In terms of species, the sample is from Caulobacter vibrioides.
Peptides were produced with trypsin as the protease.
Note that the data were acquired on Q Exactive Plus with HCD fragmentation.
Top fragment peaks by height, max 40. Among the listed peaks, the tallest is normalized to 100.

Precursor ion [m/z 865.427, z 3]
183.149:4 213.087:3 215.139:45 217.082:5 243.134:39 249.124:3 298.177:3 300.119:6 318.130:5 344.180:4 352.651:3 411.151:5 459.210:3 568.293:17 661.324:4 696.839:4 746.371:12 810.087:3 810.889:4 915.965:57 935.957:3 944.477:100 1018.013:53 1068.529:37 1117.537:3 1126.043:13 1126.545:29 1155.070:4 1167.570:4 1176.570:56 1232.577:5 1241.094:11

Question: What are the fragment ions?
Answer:
y17++: 944.48
y16++: 915.97
y21++: 1176.57
y18++: 1018.01
a2: 215.14
b2: 243.13
y19++: 1068.53
y20++ M+1: 1126.55
y9++: 568.29
y20++: 1126.04
y13++: 746.37
y22++: 1241.09
internal TDT-H2O: 300.12
internal TD: 217.08
y10-H2O: 1232.58
internal TDT: 318.13
y14++: 810.89
y11++: 661.32
y21-H2O++: 1167.57
y12++: 696.84
b3: 344.18
y20-NH3++: 1117.54
b4: 459.21
y17-NH3++: 935.96
internal TF: 249.12

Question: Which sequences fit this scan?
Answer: IETDTFGPIEVAADRYWGAQAQR
P(correct): 0.99

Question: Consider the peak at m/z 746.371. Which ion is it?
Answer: Ion: y13++. m/z: 746.371. Corresponds to the last 13 residues (VAADRYWGAQAQR), charge 2+.

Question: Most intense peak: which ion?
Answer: m/z 944.477, ion y17++, the last 17 residues (GPIEVAADRYWGAQAQR), charge 2+.

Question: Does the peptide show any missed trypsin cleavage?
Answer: 1 left uncut: after R15.

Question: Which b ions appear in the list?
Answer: b2, b3 and b4.